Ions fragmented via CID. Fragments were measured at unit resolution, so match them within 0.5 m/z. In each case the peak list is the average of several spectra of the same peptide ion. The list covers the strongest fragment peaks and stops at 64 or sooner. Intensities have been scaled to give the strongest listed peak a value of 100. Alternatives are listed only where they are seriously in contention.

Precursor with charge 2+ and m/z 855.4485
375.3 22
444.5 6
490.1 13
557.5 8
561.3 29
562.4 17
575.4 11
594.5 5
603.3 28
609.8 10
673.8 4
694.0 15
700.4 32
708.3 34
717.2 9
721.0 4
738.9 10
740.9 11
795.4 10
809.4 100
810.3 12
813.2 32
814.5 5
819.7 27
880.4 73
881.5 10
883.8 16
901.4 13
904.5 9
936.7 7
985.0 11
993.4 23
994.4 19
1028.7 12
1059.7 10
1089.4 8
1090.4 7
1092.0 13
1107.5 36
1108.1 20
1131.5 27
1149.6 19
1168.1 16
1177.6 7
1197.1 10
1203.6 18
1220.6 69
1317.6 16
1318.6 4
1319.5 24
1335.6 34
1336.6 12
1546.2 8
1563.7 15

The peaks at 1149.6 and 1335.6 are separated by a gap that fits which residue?
Subtraction gives 186.0, which matches the residue mass of tryptophan (W) (186.1).

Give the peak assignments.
{"y3 +DLK": 375.3, "y4 +W": 561.3, "y5 +F": 708.3, "y6 +T": 809.4, "y7 +A": 880.4, "y8 +L": 993.4, "y9 +N": 1107.5, "y10 +I": 1220.6, "b5": 490.1, "b6 +I": 603.3, "b7 +N": 717.2, "b9 +LA": 901.4, "b11 +TF": 1149.6, "b12 +W": 1335.6, "b14 +DL": 1563.7, "y10-NH3": 1203.6, "b11-H2O": 1131.5, "b12-H2O": 1317.6, "y6 isotope": 810.3, "y7 isotope": 881.5, "b12 isotope": 1336.6}

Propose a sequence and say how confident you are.
1. AGFDVINLATFWDLK (confident)

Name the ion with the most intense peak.
m/z 809.4 is due to y6, that is, the last 6 residues (TFWDLK), charge 1+.

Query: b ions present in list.
b5, b6, b7, b9, b11, b12 and b14.

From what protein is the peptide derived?
Probable ribonuclease P protein subunit 3 (SPAC3A12.04c, P87120), residues 187 to 201.